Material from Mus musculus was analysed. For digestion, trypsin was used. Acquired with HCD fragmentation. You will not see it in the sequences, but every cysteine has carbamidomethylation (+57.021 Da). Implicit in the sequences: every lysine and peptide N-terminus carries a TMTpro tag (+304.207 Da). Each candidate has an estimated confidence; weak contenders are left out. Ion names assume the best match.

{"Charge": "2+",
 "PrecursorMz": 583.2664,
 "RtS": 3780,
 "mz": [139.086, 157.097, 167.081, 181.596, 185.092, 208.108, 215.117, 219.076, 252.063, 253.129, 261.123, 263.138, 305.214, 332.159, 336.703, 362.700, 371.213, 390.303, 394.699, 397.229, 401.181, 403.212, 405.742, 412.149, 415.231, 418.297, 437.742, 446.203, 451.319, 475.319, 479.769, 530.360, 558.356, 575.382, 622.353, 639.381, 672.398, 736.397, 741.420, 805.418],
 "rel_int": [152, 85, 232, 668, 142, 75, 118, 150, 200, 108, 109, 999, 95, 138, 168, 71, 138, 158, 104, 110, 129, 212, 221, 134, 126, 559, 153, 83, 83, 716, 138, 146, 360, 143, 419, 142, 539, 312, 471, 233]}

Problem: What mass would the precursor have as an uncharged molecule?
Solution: The neutral mass is 1164.518 Da, from (m/z − 1.00728) × 2.

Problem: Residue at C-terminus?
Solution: The residue is phenylalanine (F).

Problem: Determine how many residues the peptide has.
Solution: Peptide length = 7 residues.

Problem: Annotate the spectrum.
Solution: 263.138 is y2 +PF, 418.297 is b1 +L, 475.319 is b2 +G, 622.353 is b3 +M[+15.9949], 736.397 is b4 +N, 332.159 is y3-H3PO4, 446.203 is y4-H3PO4, 558.356 is b3-CH4SO, 672.398 is b4-CH4SO, 805.418 is b5-H3PO4, 390.303 is a1, 305.214 is tag ion

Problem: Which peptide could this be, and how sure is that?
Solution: LGM[+15.9949]NS[+79.9663]PF
Est. probability: 0.99
Alternatives: none found

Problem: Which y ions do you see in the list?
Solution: y2.

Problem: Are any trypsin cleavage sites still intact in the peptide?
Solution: Missed sites: 0.

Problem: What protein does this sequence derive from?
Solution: Transmembrane protein 94 (Tmem94, Q7TSH8), residues 1354 to 1360.

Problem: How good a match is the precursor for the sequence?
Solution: The calculated value is m/z 583.2678, and the resulting error is -2.4 ppm.